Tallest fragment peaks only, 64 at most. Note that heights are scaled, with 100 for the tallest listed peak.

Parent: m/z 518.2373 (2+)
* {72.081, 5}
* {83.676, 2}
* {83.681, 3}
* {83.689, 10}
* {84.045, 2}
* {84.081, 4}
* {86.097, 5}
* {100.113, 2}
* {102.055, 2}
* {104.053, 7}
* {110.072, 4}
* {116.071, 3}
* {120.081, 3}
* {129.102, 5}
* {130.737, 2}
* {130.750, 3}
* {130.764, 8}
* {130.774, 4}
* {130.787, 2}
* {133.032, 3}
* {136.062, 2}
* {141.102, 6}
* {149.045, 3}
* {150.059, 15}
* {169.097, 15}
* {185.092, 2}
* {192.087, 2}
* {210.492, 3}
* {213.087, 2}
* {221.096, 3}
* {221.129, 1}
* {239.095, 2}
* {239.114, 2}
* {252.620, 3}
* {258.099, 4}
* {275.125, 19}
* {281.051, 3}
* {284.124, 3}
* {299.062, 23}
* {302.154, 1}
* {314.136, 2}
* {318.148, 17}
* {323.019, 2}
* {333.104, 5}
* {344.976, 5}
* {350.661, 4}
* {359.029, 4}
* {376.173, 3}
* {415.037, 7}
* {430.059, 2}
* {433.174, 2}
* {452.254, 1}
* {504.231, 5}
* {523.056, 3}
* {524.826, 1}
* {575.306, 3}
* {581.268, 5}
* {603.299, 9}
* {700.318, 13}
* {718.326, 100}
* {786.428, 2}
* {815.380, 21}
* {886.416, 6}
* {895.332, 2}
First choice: HHTQVDPAM
Probability: 99%
Modified residues: none
Calculated monoisotopic mass: 1034.4604 Da
Precursor error: -0.3 ppm
Protein's organism: Homo sapiens
Neutral mass: 1034.460 Da
Ions assigned: 72.081 (immonium V), 84.045 (immonium Q-NH3), 104.053 (immonium M), 110.072 (immonium H), 141.102 (int(PA-CO)), 150.059 (y1), 169.097 (int(PA)), 185.092 (int(DP-CO)), 213.087 (int(DP)), 221.096 (y2), 239.114 (int(HT)), 252.620 (b4 2+), 275.125 (b2), 284.124 (int(DPA)), 302.154 (b5 2+), 318.148 (y3), 350.661 (b6-H2O 2+), 376.173 (b3), 433.174 (y4), 504.231 (b4), 575.306 (a5), 603.299 (b5), 700.318 (b6-H2O), 718.326 (b6), 815.380 (b7), 886.416 (b8)

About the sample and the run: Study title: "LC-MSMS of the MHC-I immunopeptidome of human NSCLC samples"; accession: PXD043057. Source species: Homo sapiens. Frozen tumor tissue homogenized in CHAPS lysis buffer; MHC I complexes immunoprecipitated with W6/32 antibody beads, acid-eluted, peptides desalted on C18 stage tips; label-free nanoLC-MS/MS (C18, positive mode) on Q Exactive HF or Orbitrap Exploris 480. Sample details: material: lung tumor tissue; clinical group: non-small cell lung carcinoma; extract: MHC class I immunoprecipitation (W6/32), eluted peptides. No protease was used to prepare these peptides.